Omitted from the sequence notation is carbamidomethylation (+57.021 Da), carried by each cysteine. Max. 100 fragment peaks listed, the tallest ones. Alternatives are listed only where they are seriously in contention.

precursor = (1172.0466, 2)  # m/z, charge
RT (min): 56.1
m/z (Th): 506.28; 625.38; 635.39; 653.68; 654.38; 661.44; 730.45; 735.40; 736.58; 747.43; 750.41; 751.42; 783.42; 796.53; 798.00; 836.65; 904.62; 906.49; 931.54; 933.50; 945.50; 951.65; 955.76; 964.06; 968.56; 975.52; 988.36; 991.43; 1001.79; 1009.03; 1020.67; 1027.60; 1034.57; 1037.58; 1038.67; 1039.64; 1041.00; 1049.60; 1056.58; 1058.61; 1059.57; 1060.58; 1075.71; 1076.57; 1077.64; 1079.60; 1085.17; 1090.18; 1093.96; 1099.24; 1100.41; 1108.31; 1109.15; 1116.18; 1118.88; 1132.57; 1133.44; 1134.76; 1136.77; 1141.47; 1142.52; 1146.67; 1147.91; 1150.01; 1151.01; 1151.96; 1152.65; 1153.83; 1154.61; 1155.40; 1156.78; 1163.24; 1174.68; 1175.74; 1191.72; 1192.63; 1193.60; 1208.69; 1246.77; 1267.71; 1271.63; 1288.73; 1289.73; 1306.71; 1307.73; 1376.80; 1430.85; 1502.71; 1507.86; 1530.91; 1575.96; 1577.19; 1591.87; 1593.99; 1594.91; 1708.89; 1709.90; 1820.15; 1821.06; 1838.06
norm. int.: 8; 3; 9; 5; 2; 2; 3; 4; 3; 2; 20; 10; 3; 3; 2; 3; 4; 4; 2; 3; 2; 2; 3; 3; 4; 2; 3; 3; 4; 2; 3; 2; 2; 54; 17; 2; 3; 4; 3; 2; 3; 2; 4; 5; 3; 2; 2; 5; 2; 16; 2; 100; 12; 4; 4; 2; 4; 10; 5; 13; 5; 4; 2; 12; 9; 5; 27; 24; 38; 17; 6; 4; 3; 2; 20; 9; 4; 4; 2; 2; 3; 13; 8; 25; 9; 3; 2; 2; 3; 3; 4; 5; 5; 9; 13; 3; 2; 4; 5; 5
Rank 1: AYRDEDRVADDSNTPTFVSGK
Certainty: very strong
Modified residues: none
Monoisotopic mass: 2342.0775 Da
Mass error: +0.5 ppm
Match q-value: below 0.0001
Protein match: Glucose-6-phosphate 1-dehydrogenase (zwf, A0A0H3KGM7)
Protein positions: 305-325
Order not shown by the fragments: A1-D4, V8-A9, S12-N13, P15-G20
Identified fragments: y7 (735.40) | y8 (836.65) | y10 (1037.58) | y11 (1152.65) | y12 (1267.71) | y15 (1593.99) | y16 (1708.89) | b4 (506.28) | b5 (635.39) | b6 (750.41) | b7 (906.49) | b9 (1076.57) | b10 (1191.72) | b11 (1306.71) | b13 (1507.86) | b20++ (1099.24) | y10-NH3 (1020.67) | y15-H2O (1575.96) | b9-H2O (1058.61) | b9-NH3 (1059.57) | b10-NH3 (1174.68) | b11-H2O (1288.73) | b6 13C (751.42) | y10 13C (1038.67) | b9-NH3 13C (1060.58) | b9 13C (1077.64) | y11 13C (1153.83) | b10-NH3 13C (1175.74) | b10 13C (1192.63) | b11-H2O 13C (1289.73) | b11 13C (1307.73) | y16 13C (1709.90)

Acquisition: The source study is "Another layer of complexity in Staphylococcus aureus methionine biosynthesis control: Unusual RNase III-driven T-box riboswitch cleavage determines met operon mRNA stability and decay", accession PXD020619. Source species: Staphylococcus aureus subsp. aureus str. Newman. Digestion: trypsin. Fragmentation was done with CID. Fragment tolerance: 0.5 m/z.